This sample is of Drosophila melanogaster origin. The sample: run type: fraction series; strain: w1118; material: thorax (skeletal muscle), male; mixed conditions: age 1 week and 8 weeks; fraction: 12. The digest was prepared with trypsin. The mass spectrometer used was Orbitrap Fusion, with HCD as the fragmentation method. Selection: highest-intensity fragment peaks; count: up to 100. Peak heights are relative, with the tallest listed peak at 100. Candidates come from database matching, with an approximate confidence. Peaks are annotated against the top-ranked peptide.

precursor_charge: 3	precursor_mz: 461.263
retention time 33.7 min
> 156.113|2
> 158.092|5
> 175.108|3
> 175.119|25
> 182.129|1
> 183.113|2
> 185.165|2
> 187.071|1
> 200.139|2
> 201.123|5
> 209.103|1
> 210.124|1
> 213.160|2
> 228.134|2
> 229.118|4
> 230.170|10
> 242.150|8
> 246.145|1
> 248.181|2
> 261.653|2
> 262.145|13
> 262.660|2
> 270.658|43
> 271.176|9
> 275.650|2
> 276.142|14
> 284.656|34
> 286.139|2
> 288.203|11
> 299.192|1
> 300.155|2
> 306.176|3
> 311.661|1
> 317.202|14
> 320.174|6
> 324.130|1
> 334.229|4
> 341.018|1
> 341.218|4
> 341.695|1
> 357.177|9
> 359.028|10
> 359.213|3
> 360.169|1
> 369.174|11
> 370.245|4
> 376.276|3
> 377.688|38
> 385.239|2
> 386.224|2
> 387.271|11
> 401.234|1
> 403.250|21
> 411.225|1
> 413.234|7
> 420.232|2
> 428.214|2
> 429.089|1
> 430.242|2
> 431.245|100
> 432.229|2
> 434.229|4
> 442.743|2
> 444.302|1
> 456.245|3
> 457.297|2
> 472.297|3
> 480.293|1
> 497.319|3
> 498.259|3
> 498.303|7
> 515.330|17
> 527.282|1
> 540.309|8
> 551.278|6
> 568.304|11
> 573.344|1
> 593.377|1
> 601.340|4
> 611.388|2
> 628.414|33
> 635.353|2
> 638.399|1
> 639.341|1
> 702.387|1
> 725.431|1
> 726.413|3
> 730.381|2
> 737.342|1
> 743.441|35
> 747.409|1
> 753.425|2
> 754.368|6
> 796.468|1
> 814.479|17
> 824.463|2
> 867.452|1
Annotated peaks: 175.12 is y1 +R | 288.20 is y2 +L | 387.27 is y3 +V | 515.33 is y4 +Q | 628.41 is y5 +L | 743.44 is y6 +D | 814.48 is y7 +A | 317.20 is b1 +(+229.16)-S | 431.25 is b2 +N | 568.30 is b3 +H | 284.66 is b3++ | 639.34 is b4 +A | 320.17 is b4++ | 754.37 is b5 +D | 377.69 is b5++ | 867.45 is b6 +L | 434.23 is b6++ | 498.26 is b7++ +Q | 158.09 is y1-NH3 | 271.18 is y2-NH3 | 370.25 is y3-NH3 | 497.32 is y4-H2O | 498.30 is y4-NH3 | 611.39 is y5-NH3 | 725.43 is y6-H2O | 726.41 is y6-NH3 | 796.47 is y7-H2O | 413.23 is b2-H2O | 551.28 is b3-NH3 | 275.65 is b3-H2O++ | 276.14 is b3-NH3++ | 311.66 is b4-NH3++ | 737.34 is b5-NH3 | 369.17 is b5-NH3++ | 403.25 is a2 | 540.31 is a3 | 185.17 is VL-CO internal | 187.07 is AD internal | 200.14 is QV-CO internal | 201.12 is DL-CO internal | 209.10 is HA internal | 213.16 is VL internal | 228.13 is QV internal | 229.12 is DL internal | 242.15 is LQ internal | 300.16 is ADL internal | 324.13 is HAD internal | 341.22 is LQV internal | 357.18 is DLQ internal | 428.21 is ADLQ internal | 456.25 is DLQV internal | 230.17 is intact tag
Top candidate: (+229.16)-SNHADLQVLR [99%]
Modified residues: a TMT 6/10/11-plex tag on the N-terminus | Chemical formula: C56[13C]4H101N18[15N]O18 | Theoretical neutral mass: 1380.7677 Da | Intensity explained: 79% | From protein: 26S proteasome non-ATPase regulatory subunit 1 (Rpn2, Q9V3P6) | Measured neutral mass: 1380.767 Da | Order taken from the database: none